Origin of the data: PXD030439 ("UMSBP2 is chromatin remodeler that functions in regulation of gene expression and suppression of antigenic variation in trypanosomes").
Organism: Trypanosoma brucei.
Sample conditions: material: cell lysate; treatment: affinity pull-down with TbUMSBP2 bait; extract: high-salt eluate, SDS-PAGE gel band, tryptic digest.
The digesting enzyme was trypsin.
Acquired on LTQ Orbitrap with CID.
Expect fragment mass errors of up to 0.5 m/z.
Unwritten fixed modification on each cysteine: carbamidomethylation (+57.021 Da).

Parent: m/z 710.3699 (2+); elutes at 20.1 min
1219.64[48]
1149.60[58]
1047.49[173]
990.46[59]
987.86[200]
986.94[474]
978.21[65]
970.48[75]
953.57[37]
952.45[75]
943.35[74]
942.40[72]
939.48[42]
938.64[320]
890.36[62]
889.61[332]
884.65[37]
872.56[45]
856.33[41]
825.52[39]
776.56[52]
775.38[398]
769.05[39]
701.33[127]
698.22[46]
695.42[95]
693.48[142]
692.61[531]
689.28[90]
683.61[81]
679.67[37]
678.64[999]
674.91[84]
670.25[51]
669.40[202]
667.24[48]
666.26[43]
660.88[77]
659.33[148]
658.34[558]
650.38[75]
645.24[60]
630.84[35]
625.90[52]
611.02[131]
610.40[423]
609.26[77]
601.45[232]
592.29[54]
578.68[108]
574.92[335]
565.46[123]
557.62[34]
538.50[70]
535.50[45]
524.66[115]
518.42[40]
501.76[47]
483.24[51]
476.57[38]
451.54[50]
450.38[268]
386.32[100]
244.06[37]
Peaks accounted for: y(3) at 450.38 | y(3) M+1 at 451.54 | y(9)^2 at 524.66 | y(4) at 565.46 | y(10)^2 at 574.92 | y(11)-H2O^2 at 601.45 | y(11)^2 at 610.40 | b(7) at 645.24 | y(5) at 678.64 | y(5) M+1 at 679.67 | p-H2O^2 at 701.33 | y(6) at 775.38 | y(6) M+1 at 776.56 | y(7)-NH3 at 872.56 | y(7) at 889.61 | b(10)-H2O at 952.45 | b(10) at 970.48 | y(9) at 1047.49 | y(11) at 1219.64
Candidate sequences:
* SIATGTNPIDM(+15.99)KR, 0.99
PTMs: oxidation on M11; Share of listed intensity explained: 45%; Backbone bonds with an ion: 8 of 12; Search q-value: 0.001; Source protein: Chaperonin HSP60, mitochondrial (HSP60, Q37683); Protein positions: 113-125; Residues whose order the peaks leave open: S1-I2, G5-T6, M11-R13